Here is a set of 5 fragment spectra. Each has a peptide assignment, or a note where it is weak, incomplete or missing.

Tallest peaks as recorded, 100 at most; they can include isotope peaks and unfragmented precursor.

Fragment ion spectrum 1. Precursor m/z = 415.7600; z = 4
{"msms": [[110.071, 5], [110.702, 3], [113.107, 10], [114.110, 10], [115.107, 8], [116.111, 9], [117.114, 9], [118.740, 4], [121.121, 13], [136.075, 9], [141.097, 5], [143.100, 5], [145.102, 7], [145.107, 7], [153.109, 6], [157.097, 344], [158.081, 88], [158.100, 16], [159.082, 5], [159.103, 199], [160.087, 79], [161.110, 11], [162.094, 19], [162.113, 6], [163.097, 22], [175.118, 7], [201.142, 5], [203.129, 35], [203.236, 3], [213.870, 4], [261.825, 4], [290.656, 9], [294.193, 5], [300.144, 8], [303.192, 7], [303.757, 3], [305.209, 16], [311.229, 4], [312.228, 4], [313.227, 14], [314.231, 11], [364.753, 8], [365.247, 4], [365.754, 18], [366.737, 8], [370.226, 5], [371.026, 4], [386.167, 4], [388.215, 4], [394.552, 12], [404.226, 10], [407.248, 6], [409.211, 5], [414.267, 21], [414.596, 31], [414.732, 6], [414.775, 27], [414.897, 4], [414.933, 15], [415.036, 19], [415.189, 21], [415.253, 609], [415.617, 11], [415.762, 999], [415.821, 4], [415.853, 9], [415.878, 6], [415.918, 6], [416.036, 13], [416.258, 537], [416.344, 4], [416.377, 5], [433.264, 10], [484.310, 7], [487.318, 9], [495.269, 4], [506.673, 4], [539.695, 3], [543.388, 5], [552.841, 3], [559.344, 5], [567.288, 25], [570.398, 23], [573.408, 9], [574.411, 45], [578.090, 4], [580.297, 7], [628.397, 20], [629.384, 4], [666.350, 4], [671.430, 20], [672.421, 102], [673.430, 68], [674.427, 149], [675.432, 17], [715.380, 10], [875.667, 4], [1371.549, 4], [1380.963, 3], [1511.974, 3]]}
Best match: no peptide assigned
Precursor neutral mass: 1659.011 Da

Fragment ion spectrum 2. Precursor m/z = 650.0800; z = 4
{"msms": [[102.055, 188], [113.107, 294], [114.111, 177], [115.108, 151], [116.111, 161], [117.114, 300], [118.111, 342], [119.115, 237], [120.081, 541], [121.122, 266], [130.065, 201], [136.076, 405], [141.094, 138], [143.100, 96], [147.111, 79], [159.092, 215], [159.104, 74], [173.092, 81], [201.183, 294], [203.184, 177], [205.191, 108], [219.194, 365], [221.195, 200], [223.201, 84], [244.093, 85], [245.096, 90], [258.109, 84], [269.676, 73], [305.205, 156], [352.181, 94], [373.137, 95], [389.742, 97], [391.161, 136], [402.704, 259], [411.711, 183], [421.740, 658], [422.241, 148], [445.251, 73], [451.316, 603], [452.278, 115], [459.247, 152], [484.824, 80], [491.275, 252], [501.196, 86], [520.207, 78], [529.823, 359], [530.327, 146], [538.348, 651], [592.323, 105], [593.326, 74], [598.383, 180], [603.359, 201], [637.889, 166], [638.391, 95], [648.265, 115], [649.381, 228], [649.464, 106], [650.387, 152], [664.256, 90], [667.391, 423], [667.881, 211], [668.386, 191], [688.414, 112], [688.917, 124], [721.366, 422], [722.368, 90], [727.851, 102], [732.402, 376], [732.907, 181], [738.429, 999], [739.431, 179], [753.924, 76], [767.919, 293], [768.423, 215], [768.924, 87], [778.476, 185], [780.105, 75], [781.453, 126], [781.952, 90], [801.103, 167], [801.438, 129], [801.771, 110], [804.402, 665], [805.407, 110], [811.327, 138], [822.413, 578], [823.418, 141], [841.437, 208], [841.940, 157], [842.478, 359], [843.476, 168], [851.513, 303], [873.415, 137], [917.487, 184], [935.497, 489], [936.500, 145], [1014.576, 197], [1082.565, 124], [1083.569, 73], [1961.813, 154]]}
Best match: (itraq8)-ADTETIFDQEQYIAESK(itraq8) as its M+1 isotope 90%; or (itraq8)-ADTETIFDQEQ(deam)YIAESK(itraq8) 5%
PTMs: an iTRAQ 8-plex tag on the N-terminus and an iTRAQ 8-plex tag on K17; Explained intensity: 50%; Precursor neutral mass: 2596.291 Da (M+1 peak)
Annotation (best match):
ion	m/z
y1+	451.316
y2+	538.348
y2++	269.676
y3+	667.391
y4+	738.429
y5+	851.513
y6+	1014.576
b2+	491.275
b3+	592.323
b4+	721.366
b5+	822.413
b6+	935.497
b7+	1082.565
y3-H2O+	649.381
b5-H2O+	804.402
b6-H2O+	917.487
internal DQE	373.137
internal FDQ	391.161
internal DQEQ	501.196
internal FDQE	520.207
imm(E)	102.055
imm(Y)	136.076
tag reporter	113.107
tag reporter	114.111
tag reporter	115.108
tag reporter	116.111
tag reporter	117.114
tag reporter	118.111
tag reporter	119.115
tag reporter	121.122
b3+ 13C	593.326
y3-H2O+ 13C	650.387
y3+ 13C	668.386
b4+ 13C	722.368
y4+ 13C	739.431
b5-H2O+ 13C	805.407
b5+ 13C	823.418
b6+ 13C	936.500
b7+ 13C	1083.569

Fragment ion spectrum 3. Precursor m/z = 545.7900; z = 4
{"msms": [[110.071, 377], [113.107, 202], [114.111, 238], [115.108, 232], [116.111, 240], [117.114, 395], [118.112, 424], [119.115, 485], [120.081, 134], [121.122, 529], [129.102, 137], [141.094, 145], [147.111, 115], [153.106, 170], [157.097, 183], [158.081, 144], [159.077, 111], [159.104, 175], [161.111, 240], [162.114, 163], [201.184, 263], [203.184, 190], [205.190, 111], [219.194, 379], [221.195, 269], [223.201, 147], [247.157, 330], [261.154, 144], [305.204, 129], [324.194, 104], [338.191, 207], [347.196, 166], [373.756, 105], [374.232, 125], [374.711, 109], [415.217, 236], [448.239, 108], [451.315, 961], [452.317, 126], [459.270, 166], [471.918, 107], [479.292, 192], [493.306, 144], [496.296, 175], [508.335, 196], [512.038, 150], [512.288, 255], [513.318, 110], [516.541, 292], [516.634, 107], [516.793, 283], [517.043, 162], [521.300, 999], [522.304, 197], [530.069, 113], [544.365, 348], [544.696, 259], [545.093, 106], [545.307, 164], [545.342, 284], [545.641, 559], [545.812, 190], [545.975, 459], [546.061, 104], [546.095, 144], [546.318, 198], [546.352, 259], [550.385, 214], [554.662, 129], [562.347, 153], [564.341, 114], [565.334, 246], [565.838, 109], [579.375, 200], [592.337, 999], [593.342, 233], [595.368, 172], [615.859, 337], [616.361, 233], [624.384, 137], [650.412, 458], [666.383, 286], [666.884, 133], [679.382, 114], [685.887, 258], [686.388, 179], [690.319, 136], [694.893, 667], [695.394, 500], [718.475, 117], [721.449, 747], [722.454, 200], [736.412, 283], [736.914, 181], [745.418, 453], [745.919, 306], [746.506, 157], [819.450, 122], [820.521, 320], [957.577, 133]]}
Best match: (itraq8)-S(ph)FATGTTTAHVAAQK(itraq8) as its M+1 isotope 99%
PTMs: an iTRAQ 8-plex tag on the N-terminus, phosphorylation on S1 and an iTRAQ 8-plex tag on K15; Explained intensity: 54%; Precursor neutral mass: 2179.131 Da (M+1 peak)
Annotation:
ion	m/z
y1+	451.315
y2+	579.375
y3+	650.412
y4+	721.449
y5+	820.521
y6+	957.577
y6++	479.292
y8++	565.334
y9++	615.859
y10++	666.383
y11++	694.893
y12++	745.418
b3+	690.319
y2-NH3+	562.347
y11-H2O++	685.887
y12-H2O++	736.412
b2-H3PO4+	521.300
b3-H3PO4+	592.337
internal TG	159.077
imm(H)	110.071
tag reporter	113.107
tag reporter	114.111
tag reporter	115.108
tag reporter	116.111
tag reporter	117.114
tag reporter	118.112
tag reporter	119.115
tag reporter	121.122
y1+ 13C	452.317
b2-H3PO4+ 13C	522.304
y8++ 13C	565.838
b3-H3PO4+ 13C	593.342
y9++ 13C	616.361
y10++ 13C	666.884
y11-H2O++ 13C	686.388
y11++ 13C	695.394
y4+ 13C	722.454
y12-H2O++ 13C	736.914
y12++ 13C	745.919

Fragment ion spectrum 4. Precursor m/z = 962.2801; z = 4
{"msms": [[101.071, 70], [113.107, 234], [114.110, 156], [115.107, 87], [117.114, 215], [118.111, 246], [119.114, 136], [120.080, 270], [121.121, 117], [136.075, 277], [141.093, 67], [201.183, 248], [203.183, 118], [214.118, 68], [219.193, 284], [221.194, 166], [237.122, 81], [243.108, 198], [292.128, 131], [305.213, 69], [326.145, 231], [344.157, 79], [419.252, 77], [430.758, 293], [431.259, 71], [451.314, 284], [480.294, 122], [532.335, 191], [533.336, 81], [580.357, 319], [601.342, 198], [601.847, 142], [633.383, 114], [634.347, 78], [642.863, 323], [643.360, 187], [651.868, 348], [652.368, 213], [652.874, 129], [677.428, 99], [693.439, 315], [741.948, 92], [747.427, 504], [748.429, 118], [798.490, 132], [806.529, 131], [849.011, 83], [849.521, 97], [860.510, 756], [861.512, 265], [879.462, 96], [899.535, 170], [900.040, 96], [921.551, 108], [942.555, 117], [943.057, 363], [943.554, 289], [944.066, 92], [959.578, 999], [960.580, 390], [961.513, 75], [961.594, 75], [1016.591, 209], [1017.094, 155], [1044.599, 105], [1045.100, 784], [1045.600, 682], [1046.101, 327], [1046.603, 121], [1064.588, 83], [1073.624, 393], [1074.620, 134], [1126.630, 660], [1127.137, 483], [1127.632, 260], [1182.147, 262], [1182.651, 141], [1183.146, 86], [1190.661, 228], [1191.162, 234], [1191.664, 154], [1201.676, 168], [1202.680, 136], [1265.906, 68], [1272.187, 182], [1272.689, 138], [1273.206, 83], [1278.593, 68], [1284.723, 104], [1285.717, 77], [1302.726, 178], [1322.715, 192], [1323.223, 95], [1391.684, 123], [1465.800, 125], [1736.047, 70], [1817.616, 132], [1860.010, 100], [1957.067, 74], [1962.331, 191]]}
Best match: (itraq8)-NITNLVNQTYQYGFSTTIEK(itraq8)DIIEK(itraq8) as its M+1 isotope 99%
PTMs: an iTRAQ 8-plex tag on the N-terminus, an iTRAQ 8-plex tag on K20 and an iTRAQ 8-plex tag on K25; Explained intensity: 77%; Precursor neutral mass: 3845.091 Da (M+1 peak)
Annotation:
ion	m/z
y1+	451.314
y2+	580.357
y3+	693.439
y4+	806.529
y5+	921.551
y6++	677.428
y7++	741.948
y8++	798.490
y9++	849.011
y10++	899.535
y11++	943.057
y12++	1016.591
y13++	1045.100
y14++	1126.630
y15++	1190.661
y16++	1272.187
y17++	1322.715
b1+	419.252
b2+	532.335
b3+	633.383
b4+	747.427
b5+	860.510
b6+	959.578
b7+	1073.624
b8+	1201.676
b9+	1302.726
b10+	1465.800
y15-NH3++	1182.147
b6-NH3+	942.555
b9-H2O+	1284.723
internal VN	214.118
internal NQ	243.108
internal YQ	292.128
internal NQT-H2O	326.145
internal NQT	344.157
imm(Q)	101.071
imm(Y)	136.075
tag ion	305.213
tag reporter	113.107
tag reporter	114.110
tag reporter	115.107
tag reporter	117.114
tag reporter	118.111
tag reporter	119.114
tag reporter	121.121
b2+ 13C	533.336
b4+ 13C	748.429
y9++ 13C	849.521
b5+ 13C	861.512
y10++ 13C	900.040
y11++ 13C	943.554
y11++ 13C2	944.066
b6+ 13C	960.580
b6+ 13C2	961.594
y12++ 13C	1017.094
y13++ 13C	1045.600
y13++ 13C2	1046.101
y13++ 13C3	1046.603
b7+ 13C	1074.620
y14++ 13C	1127.137
y14++ 13C2	1127.632
y15-NH3++ 13C	1182.651
y15-NH3++ 13C2	1183.146
y15++ 13C	1191.162
y15++ 13C2	1191.664
b8+ 13C	1202.680
y16++ 13C	1272.689
y16++ 13C2	1273.206
b9-H2O+ 13C	1285.717
y17++ 13C	1323.223

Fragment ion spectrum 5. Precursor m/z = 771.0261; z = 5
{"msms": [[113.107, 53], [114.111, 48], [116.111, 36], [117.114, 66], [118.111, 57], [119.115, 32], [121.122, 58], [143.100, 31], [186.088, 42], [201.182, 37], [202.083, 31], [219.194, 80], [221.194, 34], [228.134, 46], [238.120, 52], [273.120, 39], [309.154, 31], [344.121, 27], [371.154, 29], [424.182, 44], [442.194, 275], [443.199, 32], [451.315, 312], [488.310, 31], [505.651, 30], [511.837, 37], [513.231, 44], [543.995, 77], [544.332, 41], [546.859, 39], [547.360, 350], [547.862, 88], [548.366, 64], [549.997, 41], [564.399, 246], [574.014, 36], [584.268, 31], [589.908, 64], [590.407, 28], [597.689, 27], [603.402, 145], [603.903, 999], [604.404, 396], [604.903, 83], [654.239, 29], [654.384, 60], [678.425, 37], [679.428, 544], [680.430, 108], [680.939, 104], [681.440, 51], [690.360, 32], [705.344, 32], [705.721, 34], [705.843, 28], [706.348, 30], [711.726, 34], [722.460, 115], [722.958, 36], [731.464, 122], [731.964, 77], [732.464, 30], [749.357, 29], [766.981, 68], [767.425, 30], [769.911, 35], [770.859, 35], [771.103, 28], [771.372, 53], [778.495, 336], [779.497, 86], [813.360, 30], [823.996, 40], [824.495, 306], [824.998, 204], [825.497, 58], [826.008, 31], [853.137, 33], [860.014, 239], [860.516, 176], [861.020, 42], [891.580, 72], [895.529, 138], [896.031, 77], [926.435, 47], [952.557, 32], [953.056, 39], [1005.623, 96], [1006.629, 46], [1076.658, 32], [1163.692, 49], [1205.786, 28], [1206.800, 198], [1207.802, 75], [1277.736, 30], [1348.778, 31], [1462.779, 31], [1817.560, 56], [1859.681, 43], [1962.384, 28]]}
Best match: (itraq8)-K(itraq8)LATALPGTADAANGN(deam)GANANANSANLVDIK(itraq8) 45%; or (itraq8)-K(itraq8)LATALPGTADAANGNGANANANSANLVDIK(itraq8) as its M+1 isotope 25%; or (itraq8)-K(itraq8)LATALPGTADAANGNGAN(deam)ANANSANLVDIK(itraq8) 10%; or (itraq8)-K(itraq8)LATALPGTADAAN(deam)GNGANANANSANLVDIK(itraq8) 5%
Precursor neutral mass: 3850.094 Da
Annotation (best match):
ion	m/z
y1+	451.315
y2+	564.399
y3+	679.428
y4+	778.495
y5+	891.580
y6+	1005.623
y7+	1076.658
y8+	1163.692
y9+	1277.736
y10+	1348.778
y12++	767.425
b4++	511.837
b5++	547.360
b6+	1206.800
b6++	603.903
b9++	731.464
b10++	766.981
b11++	824.495
b12++	860.014
b13++	895.529
b14++	952.557
b9-H2O++	722.460
internal AN	186.088
internal NS	202.083
internal NL	228.134
internal ANS	273.120
internal NGN(deam)G	344.121
internal PGTAD	442.194
internal PGTADA	513.231
tag reporter	113.107
tag reporter	114.111
tag reporter	116.111
tag reporter	117.114
tag reporter	118.111
tag reporter	119.115
tag reporter	121.122
internal PGTAD 13C	443.199
b5++ 13C	547.862
b5++ 13C2	548.366
b6++ 13C	604.404
b6++ 13C2	604.903
y3+ 13C	680.430
y3+ 13C2	681.440
b9-H2O++ 13C	722.958
b9++ 13C	731.964
b9++ 13C2	732.464
y4+ 13C	779.497
b11++ 13C	824.998
b11++ 13C2	825.497
b11++ 13C3	826.008
b12++ 13C	860.516
b12++ 13C2	861.020
b13++ 13C	896.031
b14++ 13C	953.056
y6+ 13C	1006.629
b6+ 13C	1207.802

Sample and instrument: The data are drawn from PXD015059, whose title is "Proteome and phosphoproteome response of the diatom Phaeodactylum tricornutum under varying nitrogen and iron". Taxon: Phaeodactylum tricornutum. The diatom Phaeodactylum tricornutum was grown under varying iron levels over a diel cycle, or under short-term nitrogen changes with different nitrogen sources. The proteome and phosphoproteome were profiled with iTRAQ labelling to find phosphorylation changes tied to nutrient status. The measurements were made on LTQ Orbitrap Velos.